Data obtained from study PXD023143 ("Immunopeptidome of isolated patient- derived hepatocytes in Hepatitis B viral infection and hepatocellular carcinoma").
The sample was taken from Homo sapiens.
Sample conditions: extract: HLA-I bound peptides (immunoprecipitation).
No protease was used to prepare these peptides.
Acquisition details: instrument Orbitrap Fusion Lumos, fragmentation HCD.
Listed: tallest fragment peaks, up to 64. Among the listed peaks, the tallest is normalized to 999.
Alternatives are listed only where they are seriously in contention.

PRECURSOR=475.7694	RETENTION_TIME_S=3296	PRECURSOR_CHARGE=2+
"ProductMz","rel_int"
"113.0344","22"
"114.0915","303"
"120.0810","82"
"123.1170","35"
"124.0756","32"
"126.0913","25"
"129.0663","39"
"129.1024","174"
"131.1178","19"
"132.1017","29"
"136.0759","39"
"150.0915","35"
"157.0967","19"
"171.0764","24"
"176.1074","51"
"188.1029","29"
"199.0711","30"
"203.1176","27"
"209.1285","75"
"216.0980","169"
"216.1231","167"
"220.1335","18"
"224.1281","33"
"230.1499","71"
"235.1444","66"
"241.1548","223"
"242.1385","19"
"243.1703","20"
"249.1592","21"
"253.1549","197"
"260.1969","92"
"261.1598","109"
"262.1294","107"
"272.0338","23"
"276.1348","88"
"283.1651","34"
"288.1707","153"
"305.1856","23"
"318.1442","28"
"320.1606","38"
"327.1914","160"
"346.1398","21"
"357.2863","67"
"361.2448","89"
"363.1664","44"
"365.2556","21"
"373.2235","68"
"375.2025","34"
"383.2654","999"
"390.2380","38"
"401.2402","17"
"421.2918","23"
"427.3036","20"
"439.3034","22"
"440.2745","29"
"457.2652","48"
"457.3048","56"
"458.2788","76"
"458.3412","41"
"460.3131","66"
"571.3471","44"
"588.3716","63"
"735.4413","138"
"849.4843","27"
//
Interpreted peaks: 132.10 y1, 260.20 y2, 361.24 y3, 460.31 y4, 588.37 y5, 735.44 y6, 849.48 y7, 216.10 b2, 363.17 b3, 114.09 y1-H2O, 243.17 y2-NH3, 571.35 y5-NH3, 199.07 b2-NH3, 346.14 b3-NH3, 188.10 a2, 120.08 F immonium
First choice: TNFQVTKL 0.99
Monoisotopic mass: 949.5233 Da
Bonds covered: 7 of 7
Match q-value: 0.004
Taxon: Homo sapiens
Precursor neutral mass: 949.524 Da